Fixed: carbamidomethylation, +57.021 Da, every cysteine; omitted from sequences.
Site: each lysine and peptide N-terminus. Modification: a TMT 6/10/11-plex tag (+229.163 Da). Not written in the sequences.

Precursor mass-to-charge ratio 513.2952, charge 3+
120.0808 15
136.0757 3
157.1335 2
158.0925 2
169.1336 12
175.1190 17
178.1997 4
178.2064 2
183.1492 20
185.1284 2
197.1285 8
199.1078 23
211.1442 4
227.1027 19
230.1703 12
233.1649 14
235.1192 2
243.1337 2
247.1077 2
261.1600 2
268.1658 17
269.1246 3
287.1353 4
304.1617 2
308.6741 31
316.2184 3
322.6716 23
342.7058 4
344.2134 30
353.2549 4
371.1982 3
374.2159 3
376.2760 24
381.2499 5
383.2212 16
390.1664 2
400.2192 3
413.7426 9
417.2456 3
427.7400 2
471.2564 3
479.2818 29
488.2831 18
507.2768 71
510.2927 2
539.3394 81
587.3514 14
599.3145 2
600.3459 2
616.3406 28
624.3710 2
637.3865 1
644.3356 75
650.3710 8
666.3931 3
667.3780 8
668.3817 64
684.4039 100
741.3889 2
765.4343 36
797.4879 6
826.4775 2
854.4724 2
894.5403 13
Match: NYHPLPVALER
Assignment confidence: very strong
Chemical formula: C68[13C]4H113N18[15N]O18; Precursor mass error: +1.4 ppm; Backbone bonds with an ion: 10 of 10; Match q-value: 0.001; Protein: Ornithine aminotransferase, mitochondrial (Oat, P29758); Residues: 54-64; Measured neutral mass: 1536.864 Da; Specificity: one end was not made by the enzyme; Order taken from the database: none
Peak assignments: y1 +R (175.1190) | y2 +E (304.1617) | y3 +L (417.2456) | y4 +A (488.2831) | y5 +V (587.3514) | y6 +P (684.4039) | y6 2+ (342.7058) | y7 +L (797.4879) | y8 +P (894.5403) | b1 +N (344.2134) | b2 +Y (507.2768) | b3 +H (644.3356) | b3 2+ (322.6716) | b4 +P (741.3889) | b4 2+ (371.1982) | b5 +L (854.4724) | b5 2+ (427.7400) | y1-NH3 (158.0925) | y2-NH3 (287.1353) | y3-NH3 (400.2192) | y4-NH3 (471.2564) | y6-H2O (666.3931) | y6-NH3 (667.3780) | a1 (316.2184) | a2 (479.2818) | a3 (616.3406) | a5 (826.4775) | AL-CO internal (157.1335) | PV-CO internal (169.1336) | PL-CO internal (183.1492) | AL internal (185.1284) | PV internal (197.1285) | PL internal (211.1442) | HP internal (235.1192) | LE internal (243.1337) | PVA internal (268.1658) | LPVA internal (381.2499) | PVALE internal (510.2927) | imm Y (136.0757) | cleaved tag (230.1703)

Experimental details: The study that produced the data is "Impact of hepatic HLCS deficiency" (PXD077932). This one is from Mus musculus. Sample details: run type: fraction series; material: liver; genotype: Hlcs floxed; time: 24 h fasted; tmt mix: eGFP-injected control and iCre-injected Hlcs liver knockout; fraction: 2. Digestion protease: trypsin. Acquisition details: instrument Orbitrap Fusion Lumos, fragmentation HCD.